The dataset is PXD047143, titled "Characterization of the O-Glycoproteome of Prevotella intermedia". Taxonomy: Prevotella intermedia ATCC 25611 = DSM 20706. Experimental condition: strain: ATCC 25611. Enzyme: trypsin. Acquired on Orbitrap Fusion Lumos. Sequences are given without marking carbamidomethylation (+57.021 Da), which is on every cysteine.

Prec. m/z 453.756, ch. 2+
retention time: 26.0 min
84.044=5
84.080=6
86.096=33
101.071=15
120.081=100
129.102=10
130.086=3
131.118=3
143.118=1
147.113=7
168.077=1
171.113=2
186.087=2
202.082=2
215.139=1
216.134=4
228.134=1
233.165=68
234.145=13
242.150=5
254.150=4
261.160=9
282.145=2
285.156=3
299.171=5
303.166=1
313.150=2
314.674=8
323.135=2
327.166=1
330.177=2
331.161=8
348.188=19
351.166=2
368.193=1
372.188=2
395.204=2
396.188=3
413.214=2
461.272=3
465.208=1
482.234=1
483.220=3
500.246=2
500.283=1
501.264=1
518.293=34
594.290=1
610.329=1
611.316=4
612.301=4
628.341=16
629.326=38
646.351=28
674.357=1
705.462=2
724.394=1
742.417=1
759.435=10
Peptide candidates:
1) FLQGINSK: secure, 99%
PTMs: none; Chemical formula: C41H67N11O12; Theoretical neutral mass: 905.4971 Da; Intensity explained: 91%; Bond coverage: 7 of 7; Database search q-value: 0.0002; Observed mass: 905.497 Da
Marked peaks:
* 147.113 = y1
* 234.145 = y2
* 348.188 = y3
* 461.272 = y4
* 518.293 = y5
* 646.351 = y6
* 759.435 = y7
* 261.160 = b2
* 129.102 = y1-H2O
* 130.086 = y1-NH3
* 216.134 = y2-H2O
* 330.177 = y3-H2O
* 331.161 = y3-NH3
* 500.283 = y5-H2O
* 501.264 = y5-NH3
* 628.341 = y6-H2O
* 629.326 = y6-NH3
* 314.674 = y6-H2O++
* 372.188 = b3-NH3
* 233.165 = a2
* 143.118 = GI-CO internal
* 171.113 = GI internal
* 186.087 = QG internal
* 202.082 = NS internal
* 228.134 = IN internal
* 242.150 = LQ internal
* 285.156 = GIN internal
* 299.171 = LQG internal
* 413.214 = QGIN internal
* 84.044 = Q-NH3 immonium
* 84.080 = K-NH3 immonium
* 86.096 = L/I immonium
* 101.071 = Q immonium
* 120.081 = F immonium